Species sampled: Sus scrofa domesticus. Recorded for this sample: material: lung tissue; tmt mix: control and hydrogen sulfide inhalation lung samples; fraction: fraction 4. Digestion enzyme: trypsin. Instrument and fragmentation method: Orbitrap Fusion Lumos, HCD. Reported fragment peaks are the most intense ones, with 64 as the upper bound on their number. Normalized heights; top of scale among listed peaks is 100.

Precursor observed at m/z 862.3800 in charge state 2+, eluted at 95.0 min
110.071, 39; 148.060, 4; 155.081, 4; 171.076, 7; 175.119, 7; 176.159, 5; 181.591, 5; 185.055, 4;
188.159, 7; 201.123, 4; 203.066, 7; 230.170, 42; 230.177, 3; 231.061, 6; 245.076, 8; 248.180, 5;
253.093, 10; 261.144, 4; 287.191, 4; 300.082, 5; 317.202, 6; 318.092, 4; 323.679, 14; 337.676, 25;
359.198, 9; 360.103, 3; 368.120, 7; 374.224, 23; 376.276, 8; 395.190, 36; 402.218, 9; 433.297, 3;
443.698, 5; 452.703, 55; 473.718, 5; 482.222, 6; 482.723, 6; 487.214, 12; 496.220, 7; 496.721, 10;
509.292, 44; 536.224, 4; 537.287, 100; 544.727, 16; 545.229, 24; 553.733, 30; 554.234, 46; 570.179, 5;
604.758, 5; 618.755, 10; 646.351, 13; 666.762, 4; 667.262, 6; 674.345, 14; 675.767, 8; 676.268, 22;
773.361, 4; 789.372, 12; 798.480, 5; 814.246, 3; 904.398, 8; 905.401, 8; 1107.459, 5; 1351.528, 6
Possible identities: {"(tmt)-SGYHDDSDEDLLE": "99%"}
Modified residues: a TMT 6/10/11-plex tag on the N-terminus | Elemental formula: C69[13C]4H107N16[15N]O31 | Calculated monoisotopic mass: 1722.7423 Da | Error: +1.8 ppm | Intensity explained: 61% | Bonds covered: 11 of 12 | Observed mass: 1722.745 Da | Order taken from the database: E9-D10
Assignments: imm. H 110.071, y1 148.060, internal DS-H2O 185.055, internal DS 203.066, tag ion 230.170, internal DD 231.061, internal DE 245.076, internal HD 253.093, y2 261.144, internal DDS-H2O 300.082, b1 317.202, internal DDS 318.092, internal DED 360.103, internal HDD 368.120, b2 374.224, b6-H2O^2 443.698, b6^2 452.703, b7-H2O^2 487.214, b7^2 496.220, a3 509.292, b3 537.287, b8-H2O^2 544.727, b8^2 553.733, a4 646.351, b10-H2O^2 666.762, b10-H2O^2+i 667.262, b4 674.345, b10^2 675.767, b5 789.372, b6 904.398, b6+i 905.401